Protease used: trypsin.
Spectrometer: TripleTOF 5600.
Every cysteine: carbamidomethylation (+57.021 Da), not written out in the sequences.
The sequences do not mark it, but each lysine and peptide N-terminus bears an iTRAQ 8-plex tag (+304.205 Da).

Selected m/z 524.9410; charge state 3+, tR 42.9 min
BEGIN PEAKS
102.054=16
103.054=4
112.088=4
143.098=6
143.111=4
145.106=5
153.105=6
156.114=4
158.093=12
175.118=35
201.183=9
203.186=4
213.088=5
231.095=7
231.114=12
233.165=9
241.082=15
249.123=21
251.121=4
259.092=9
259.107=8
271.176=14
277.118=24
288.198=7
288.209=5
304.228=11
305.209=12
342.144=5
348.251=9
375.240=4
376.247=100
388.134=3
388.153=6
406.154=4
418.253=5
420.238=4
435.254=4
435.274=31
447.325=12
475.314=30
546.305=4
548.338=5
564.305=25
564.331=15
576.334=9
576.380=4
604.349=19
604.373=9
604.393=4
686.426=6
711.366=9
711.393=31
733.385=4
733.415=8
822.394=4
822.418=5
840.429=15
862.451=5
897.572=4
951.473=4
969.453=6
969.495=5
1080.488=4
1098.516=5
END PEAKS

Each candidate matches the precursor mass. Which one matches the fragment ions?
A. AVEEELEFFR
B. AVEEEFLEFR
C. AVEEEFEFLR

Selected: C, AVEEEFEFLR.

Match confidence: 99%
Annotated peaks:
175.12 → y(1)
288.20 → y(2)
435.27 → y(3)
564.31 → y(4)
711.39 → y(5)
840.43 → y(6)
969.45 → y(7)
1098.52 → y(8)
376.25 → b(1)
475.31 → b(2)
604.35 → b(3)
733.42 → b(4)
862.45 → b(5)
158.09 → y(1)-NH3
271.18 → y(2)-NH3
418.25 → y(3)-NH3
546.31 → y(4)-H2O
822.42 → y(6)-H2O
951.47 → y(7)-H2O
1080.49 → y(8)-H2O
348.25 → a(1)
447.33 → a(2)
231.10 → internal EE-CO
241.08 → internal EE-H2O
249.12 → internal EF-CO
259.09 → internal EE
259.11 → internal EF-H2O
277.12 → internal EF
388.13 → internal EEE
102.05 → E immonium
112.09 → R-NH3 immonium